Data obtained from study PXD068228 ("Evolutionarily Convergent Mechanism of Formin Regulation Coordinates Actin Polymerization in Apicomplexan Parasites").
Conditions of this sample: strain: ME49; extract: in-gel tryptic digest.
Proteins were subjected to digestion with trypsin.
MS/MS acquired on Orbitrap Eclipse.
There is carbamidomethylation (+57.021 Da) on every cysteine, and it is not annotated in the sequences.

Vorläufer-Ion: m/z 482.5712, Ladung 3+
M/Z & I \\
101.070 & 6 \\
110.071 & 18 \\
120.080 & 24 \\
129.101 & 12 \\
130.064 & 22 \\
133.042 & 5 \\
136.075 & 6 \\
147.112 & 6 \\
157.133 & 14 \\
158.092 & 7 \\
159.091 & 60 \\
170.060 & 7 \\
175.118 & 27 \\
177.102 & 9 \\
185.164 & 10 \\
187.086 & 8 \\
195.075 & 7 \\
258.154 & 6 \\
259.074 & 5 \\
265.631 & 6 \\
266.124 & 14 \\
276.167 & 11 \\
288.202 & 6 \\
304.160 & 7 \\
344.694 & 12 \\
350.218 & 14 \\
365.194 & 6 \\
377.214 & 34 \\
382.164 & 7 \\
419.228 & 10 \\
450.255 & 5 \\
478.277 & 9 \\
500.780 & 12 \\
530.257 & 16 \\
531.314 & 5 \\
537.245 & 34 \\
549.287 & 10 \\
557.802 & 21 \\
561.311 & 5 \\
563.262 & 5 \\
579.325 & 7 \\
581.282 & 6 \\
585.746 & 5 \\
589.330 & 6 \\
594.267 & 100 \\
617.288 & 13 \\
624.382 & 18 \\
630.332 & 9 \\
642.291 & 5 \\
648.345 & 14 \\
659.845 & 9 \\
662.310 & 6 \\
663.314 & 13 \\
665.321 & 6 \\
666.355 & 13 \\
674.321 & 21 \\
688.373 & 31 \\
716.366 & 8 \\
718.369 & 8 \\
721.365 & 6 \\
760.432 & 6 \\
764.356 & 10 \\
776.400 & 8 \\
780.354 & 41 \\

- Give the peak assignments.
  175.118 [y1], 276.167 [y2], 377.214 [y3], 537.245 [y4], 594.267 [y5], 350.218 [b3], 478.277 [b4], 579.325 [b5], 666.355 [b6], 158.092 [y1-NH3], 258.154 [y2-H2O], 382.164 [y6-NH3²⁺], 561.311 [b5-H2O], 648.345 [b6-H2O], 185.164 [a2], 266.124 [int HQ], 365.194 [int VHQ], 101.070 [immonium Q], 110.071 [immonium H], 133.042 [immonium C(cam)], 159.091 [immonium W]

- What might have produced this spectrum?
  LVHQTSWGCTTR (prob. 0.99)

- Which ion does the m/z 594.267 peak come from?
  The annotation at m/z 594.267 is y5, which stands for the last 5 residues (GCTTR), charge 1+.

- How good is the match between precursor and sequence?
  The error is +2.5 ppm, given a calculated m/z of 482.5700.